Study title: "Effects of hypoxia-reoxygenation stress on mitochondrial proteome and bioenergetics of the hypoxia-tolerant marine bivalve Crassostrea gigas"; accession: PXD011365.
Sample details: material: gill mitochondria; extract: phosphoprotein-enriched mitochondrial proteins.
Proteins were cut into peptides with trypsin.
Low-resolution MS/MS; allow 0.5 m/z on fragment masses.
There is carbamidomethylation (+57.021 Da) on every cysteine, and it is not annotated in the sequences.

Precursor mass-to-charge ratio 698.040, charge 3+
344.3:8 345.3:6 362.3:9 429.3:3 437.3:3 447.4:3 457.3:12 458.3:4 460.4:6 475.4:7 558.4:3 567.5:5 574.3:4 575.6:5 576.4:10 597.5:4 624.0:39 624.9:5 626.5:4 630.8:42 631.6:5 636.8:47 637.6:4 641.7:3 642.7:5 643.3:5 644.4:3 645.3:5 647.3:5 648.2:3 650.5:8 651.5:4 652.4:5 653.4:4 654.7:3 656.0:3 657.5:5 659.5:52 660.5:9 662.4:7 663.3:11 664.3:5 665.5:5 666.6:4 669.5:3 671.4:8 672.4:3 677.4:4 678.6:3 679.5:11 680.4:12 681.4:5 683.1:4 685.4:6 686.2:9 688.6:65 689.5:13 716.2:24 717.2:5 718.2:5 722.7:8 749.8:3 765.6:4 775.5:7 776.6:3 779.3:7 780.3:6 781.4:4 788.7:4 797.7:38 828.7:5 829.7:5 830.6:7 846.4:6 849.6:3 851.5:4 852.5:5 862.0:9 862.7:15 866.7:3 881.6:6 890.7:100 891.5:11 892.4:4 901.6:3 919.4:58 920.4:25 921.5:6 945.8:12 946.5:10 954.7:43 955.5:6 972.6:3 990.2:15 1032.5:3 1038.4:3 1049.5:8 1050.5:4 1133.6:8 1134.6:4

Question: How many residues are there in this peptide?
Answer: 18 residues long.

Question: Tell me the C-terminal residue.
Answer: Arginine, R.

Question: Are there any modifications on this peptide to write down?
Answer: No, there is none to report.

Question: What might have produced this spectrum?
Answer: LAQGEYIAPEKIENVYVR
Posterior probability: 0.99
Alternative assignments: none close

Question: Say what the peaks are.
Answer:
437.3 y(3)
624.0 y(10)++
636.8 y(16)+++
650.5 y(5)
651.5 y(5) M+1
659.5 y(11)++
662.4 b(6)
716.2 y(12)++
775.5 b(7)
776.6 b(7) M+1
797.7 y(13)++
846.4 b(8)
862.0 y(14)++
890.7 y(15)++
954.7 y(16)++
990.2 y(17)++

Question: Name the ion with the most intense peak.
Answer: m/z 890.7: y(15)++, the last 15 residues (GEYIAPEKIENVYVR), charge 2+.

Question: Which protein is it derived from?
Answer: Long-chain-fatty-acid--CoA ligase (CGI_10007209, K1PUL2), residues 656 to 673 (other genes whose proteins hold it: 8).

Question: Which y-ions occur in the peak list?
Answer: y3, y5, y10, y11, y12, y13, y14, y15, y16 and y17.

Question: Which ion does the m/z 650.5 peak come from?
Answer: m/z 650.5 corresponds to y(5), i.e. the last 5 residues (NVYVR), charge 1+.